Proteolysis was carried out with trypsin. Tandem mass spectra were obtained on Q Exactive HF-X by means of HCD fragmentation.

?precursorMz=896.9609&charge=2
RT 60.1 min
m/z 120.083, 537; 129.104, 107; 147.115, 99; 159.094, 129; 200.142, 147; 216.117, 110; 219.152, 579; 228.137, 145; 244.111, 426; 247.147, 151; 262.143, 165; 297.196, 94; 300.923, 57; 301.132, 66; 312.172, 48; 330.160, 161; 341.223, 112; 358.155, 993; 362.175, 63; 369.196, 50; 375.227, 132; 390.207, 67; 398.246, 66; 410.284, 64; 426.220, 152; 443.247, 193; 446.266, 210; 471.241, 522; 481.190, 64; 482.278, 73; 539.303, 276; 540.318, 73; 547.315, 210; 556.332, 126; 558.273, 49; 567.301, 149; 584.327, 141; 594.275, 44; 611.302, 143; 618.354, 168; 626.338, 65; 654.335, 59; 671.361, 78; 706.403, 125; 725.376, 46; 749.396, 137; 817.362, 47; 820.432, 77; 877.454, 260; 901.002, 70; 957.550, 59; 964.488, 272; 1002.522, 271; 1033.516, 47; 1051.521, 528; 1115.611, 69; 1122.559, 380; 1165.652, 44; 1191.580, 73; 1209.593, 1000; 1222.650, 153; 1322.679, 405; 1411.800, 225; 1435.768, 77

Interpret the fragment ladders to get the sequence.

Given a precursor m/z of 896.9609 and a charge of 2+, the neutral mass equals 1791.907 Da.

y series from the C-terminal end, starting value H2O + H+ (19.018):
y1 147.115: +128.097 = K
y2 262.143: +115.028 = D
y3 375.227: +113.084 = L/I
y4 446.266: +71.039 = A
y5 547.315: +101.049 = T
y6 618.354: +71.039 = A
y7 749.396: +131.042 = M
y8 820.432: +71.036 = A
y9 877.454: +57.022 = G
y10 964.488: +87.034 = S
y11 1051.521: +87.033 = S
y12 1122.559: +71.038 = A
y13 1209.593: +87.034 = S
y14 1322.679: +113.086 = L/I
y15 1435.768: +113.089 = L/I
End of the y ladder to MH+: 357.15 = a gap, not read here

The b series goes from the N-terminus, and its starting value is a proton (1.007):
b2 244.111: +243.104 = a gap that fits D + K, or D + Q, or E + N, or G + W (order open)
b3 358.155: +114.044 = N
b4 471.241: +113.086 = L/I
b5 584.327: +113.086 = L/I
b6 671.361: +87.034 = S

From these steps alone: [243.104]NLLSASSGAMATALDK. L stands for leucine or isoleucine, which have the same mass.

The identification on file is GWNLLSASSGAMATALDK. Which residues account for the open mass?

243.104: GW, 243.101 by calculation
The whole peptide comes to 1791.883 Da, against 1791.907 measured.

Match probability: 0.99
Fragment matches: 129.104 (y(1)-H2O); 147.115 (y(1)); 159.094 (imm. W); 200.142 (int NL-CO); 216.117 (a(2)); 228.137 (int NL); 244.111 (b(2)); 262.143 (y(2)); 301.132 (int WN); 330.160 (a(3)); 341.223 (int NLL); 358.155 (b(3)); 375.227 (y(3)); 443.247 (a(4)); 446.266 (y(4)); 471.241 (b(4)); 547.315 (y(5)); 556.332 (a(5)); 567.301 (b(5)-NH3); 584.327 (b(5)); 618.354 (y(6)); 654.335 (b(6)-NH3); 671.361 (b(6)); 725.376 (b(7)-NH3); 749.396 (y(7)); 820.432 (y(8)); 877.454 (y(9)); 964.488 (y(10)); 1033.516 (y(11)-H2O); 1051.521 (y(11)); 1122.559 (y(12)); 1191.580 (y(13)-H2O); 1209.593 (y(13)); 1322.679 (y(14)); 1435.768 (y(15))